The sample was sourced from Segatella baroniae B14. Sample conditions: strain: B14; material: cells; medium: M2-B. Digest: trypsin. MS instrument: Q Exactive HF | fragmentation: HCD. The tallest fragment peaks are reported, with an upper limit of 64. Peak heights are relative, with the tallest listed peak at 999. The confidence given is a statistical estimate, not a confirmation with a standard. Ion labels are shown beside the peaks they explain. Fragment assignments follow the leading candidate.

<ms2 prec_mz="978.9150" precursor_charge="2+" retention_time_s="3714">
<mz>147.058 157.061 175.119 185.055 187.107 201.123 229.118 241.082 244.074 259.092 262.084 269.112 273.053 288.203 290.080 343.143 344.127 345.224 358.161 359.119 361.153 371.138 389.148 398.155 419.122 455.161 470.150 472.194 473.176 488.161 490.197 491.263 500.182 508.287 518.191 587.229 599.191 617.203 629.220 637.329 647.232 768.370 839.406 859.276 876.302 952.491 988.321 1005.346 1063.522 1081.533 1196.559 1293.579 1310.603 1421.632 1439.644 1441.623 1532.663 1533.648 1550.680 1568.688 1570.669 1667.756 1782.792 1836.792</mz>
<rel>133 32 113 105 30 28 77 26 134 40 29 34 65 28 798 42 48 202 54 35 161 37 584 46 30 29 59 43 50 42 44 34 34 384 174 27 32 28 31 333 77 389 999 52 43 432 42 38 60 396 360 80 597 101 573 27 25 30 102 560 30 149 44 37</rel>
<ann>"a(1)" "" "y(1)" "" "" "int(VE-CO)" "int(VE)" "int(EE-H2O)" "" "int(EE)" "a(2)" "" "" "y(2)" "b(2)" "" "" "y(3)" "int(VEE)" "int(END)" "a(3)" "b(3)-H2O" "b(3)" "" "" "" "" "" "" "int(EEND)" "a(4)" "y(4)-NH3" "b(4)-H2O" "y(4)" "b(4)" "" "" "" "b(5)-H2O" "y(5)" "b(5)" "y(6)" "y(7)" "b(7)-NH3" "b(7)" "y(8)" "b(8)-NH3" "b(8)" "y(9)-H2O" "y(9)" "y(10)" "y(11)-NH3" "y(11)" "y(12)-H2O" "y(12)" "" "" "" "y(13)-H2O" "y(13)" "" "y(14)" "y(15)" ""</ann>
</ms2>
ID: C[+71.0371]DVEENDEIAMEYGIR [0.90]
Formula: C80H125N21O32S2 | Matched intensity: 90% | Backbone bonds with an ion: 15 of 15 | Source protein: Thioredoxin (trx, D8DVT8) | Location: 55-70 | Protein's organism: Segatella baroniae | Measured neutral mass: 1955.815 Da | Residues the ladder does not order: none